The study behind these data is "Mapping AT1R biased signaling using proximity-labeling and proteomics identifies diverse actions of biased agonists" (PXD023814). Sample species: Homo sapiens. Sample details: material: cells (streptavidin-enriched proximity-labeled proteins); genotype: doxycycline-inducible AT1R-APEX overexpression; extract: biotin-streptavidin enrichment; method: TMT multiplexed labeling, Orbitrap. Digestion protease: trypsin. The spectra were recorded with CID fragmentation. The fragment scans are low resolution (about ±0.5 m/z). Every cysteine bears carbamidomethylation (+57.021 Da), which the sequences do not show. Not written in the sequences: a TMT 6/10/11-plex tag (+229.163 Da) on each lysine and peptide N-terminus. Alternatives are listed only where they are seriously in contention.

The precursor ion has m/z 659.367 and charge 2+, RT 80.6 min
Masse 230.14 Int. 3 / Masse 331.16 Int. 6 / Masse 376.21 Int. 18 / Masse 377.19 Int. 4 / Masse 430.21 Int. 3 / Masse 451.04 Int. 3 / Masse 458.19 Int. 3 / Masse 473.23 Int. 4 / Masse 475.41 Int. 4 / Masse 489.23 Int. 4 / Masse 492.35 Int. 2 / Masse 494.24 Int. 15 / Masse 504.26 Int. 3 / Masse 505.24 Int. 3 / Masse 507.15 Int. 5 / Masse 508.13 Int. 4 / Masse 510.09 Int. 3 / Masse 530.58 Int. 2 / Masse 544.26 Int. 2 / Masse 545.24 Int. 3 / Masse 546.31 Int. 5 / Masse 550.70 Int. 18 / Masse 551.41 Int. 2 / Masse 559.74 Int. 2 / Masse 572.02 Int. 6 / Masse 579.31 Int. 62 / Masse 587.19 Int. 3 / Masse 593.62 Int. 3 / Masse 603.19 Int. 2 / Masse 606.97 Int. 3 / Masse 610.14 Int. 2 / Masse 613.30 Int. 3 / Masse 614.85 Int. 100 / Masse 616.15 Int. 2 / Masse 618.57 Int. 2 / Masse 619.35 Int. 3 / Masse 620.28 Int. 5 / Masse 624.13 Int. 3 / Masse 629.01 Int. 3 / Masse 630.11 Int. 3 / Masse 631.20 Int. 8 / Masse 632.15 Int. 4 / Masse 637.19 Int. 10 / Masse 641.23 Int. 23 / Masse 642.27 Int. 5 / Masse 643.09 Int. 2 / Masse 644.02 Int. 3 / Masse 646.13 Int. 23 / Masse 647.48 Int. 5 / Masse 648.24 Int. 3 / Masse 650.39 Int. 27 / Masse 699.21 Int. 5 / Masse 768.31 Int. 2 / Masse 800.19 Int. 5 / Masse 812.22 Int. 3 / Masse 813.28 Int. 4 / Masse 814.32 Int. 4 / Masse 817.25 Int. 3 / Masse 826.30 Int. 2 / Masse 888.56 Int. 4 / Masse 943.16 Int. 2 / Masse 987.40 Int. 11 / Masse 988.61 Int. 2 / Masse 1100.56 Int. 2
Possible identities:
- DFPDLAVLGAA | firm
PTMs: only the fixed ones | Chemical formula: C58[13C]4H97N12[15N]O18 | Bond coverage: 5 of 10 | Residues the ladder does not order: D1-F2, P3-D4, L5-A6, G9-A11
Fragment matches: y4 = 331.16, y5 = 430.21, b2 = 492.35, y7 = 614.85, precursor-H2O(2+) = 650.39, b6 = 888.56, b7 = 987.40, b8 = 1100.56